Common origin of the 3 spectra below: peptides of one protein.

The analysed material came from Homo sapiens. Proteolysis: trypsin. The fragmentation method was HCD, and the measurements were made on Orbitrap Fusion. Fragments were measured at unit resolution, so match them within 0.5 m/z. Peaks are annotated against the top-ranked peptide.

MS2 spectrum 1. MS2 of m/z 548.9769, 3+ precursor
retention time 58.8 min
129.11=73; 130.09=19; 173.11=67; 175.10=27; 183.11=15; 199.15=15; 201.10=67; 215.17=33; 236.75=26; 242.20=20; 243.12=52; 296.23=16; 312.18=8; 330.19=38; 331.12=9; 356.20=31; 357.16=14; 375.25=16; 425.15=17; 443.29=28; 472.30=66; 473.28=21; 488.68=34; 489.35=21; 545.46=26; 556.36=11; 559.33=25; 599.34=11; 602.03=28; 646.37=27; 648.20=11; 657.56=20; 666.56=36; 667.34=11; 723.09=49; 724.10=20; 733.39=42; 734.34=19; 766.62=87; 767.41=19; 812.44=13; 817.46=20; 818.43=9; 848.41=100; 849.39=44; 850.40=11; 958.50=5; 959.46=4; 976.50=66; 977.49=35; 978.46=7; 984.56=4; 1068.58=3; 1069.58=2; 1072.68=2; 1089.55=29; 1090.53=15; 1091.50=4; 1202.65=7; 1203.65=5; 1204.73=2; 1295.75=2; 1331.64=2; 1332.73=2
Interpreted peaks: {"y1 +R": 175.10, "y3 +SL": 375.25, "y4 +P": 472.30, "y4++": 236.75, "y5 +S": 559.33, "y6 +S": 646.37, "y7 +S": 733.39, "y8 +D": 848.41, "y9 +K": 976.50, "y9++": 488.68, "y10 +L": 1089.55, "y10++": 545.46, "y11 +L": 1202.65, "y11++": 602.03, "y12 +E": 1331.64, "y12++": 666.56, "y13++ +L": 723.09, "y14++ +S": 766.62, "b2 +LS": 201.10, "b4 +LE": 443.29, "b5 +L": 556.36, "y9-H2O": 958.50, "y12-H2O++": 657.56, "b2-H2O": 183.11, "b3-H2O": 296.23, "b10-H2O": 1068.58, "a2": 173.11, "b4-H2O or y8++": 425.15, "y4 isotope": 473.28, "y7 isotope": 734.34, "y8 isotope": 849.39, "y9 isotope": 977.49, "y10 isotope": 1090.53, "y11 isotope": 1203.65}
Match: LSLELLKDSSSPSLR 0.99

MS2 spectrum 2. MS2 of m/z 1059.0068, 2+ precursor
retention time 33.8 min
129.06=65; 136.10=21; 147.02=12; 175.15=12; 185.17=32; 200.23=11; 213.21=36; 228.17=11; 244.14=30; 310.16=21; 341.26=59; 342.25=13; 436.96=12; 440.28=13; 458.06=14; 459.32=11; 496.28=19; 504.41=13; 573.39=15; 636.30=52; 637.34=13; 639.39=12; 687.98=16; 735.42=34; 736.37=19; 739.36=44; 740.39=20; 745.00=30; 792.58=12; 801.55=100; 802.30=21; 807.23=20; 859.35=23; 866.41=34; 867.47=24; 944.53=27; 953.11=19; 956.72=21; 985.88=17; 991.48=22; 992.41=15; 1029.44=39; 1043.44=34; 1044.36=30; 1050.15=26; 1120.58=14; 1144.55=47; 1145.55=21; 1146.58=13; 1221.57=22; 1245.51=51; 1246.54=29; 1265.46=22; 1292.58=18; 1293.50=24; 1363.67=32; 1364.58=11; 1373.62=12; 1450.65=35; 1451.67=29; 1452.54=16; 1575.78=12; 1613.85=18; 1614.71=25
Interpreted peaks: {"y1 +K": 147.02, "y2 +Y": 310.16, "y3 +W": 496.28, "y5 +RS": 739.36, "y7 +HD": 991.48, "y8 +E": 1120.58, "y9 +T": 1221.57, "y10 +A": 1292.58, "y11 +A": 1363.67, "y12 +S": 1450.65, "y13 +Y": 1613.85, "y15++ +QY": 953.11, "b2 +VL": 213.21, "b3 +Q": 341.26, "b4 +Y": 504.41, "y1-H2O": 129.06, "a2": 185.17, "a5": 639.39, "precursor-H2O++": 1050.15, "Imm-Y": 136.10, "y5 isotope": 740.39, "y7 isotope": 992.41, "y11 isotope": 1364.58, "y12 isotope": 1451.67}
Match: VLQYYSAATEHDRSWYK 0.99

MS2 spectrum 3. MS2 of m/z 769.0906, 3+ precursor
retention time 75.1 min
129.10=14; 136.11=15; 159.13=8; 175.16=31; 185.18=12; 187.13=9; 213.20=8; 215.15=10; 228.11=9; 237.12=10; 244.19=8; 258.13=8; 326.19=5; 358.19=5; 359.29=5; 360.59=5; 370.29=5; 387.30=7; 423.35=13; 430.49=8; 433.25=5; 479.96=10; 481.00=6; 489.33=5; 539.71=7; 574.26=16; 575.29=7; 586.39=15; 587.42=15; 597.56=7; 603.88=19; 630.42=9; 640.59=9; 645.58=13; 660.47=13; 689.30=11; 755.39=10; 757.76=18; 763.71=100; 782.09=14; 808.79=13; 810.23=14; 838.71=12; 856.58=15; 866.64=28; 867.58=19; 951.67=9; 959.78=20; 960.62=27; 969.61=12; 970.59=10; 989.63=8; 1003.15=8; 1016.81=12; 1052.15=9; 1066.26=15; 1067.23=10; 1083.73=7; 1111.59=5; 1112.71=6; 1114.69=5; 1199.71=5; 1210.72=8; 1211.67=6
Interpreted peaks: {"y1 +R": 175.16, "y3 +LV": 387.30, "y5 +NE": 630.42, "y7 +IL": 856.58, "y8 +L": 969.61, "y11 +GAL": 1210.72, "y15++": 866.64, "b5": 574.26, "b6 +D": 689.30, "b7++ +R": 423.35, "b8++ +I": 479.96, "b14++": 782.09, "b15++ +L": 838.71, "b17+++ +NE": 640.59, "b18++ +L": 1016.81, "b19++ +V": 1066.26, "y3-NH3": 370.29, "y8-H2O or b17-NH3++": 951.67, "b5 isotope": 575.29, "y8 isotope": 970.59, "y11 isotope": 1211.67}
Match: GMNRDDRIHGALLILNELVR 0.99

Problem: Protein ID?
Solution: Serine/threonine-protein kinase mTOR (MTOR, P42345).